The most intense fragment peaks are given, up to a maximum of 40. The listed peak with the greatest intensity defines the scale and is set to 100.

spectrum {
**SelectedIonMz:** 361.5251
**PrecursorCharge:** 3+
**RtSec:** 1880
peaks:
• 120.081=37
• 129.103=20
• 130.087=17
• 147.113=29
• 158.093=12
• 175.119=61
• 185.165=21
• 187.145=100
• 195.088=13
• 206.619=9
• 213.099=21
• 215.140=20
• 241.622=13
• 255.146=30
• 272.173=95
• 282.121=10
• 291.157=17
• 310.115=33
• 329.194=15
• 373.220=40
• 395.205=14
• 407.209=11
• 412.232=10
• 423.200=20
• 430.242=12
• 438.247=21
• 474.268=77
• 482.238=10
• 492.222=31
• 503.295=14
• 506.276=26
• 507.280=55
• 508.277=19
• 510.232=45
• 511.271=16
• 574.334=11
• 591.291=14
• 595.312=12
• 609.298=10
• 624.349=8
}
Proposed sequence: N[Deamidated]GHLSVTTPR (confidence 98%)
Chemical formula: C45H75N15O16 | Monoisotopic mass: 1081.5516 Da | Bonds covered: 7 of 9 | Residues the ladder does not order: N1-H3
Interpreted peaks:
y1	175.12
y2	272.17
y3	373.22
y4	474.27
b3	310.12
b4	423.20
b5	510.23
b6	609.30
y1-NH3	158.09
y2-NH3	255.15
b5-H2O	492.22
b6-H2O	591.29
a3	282.12
a4	395.21
a5	482.24
GH internal	195.09

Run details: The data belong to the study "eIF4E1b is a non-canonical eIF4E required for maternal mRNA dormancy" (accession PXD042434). Sample organism: Danio rerio. The protein sample was treated with trypsin for digestion. Fragmentation | HCD.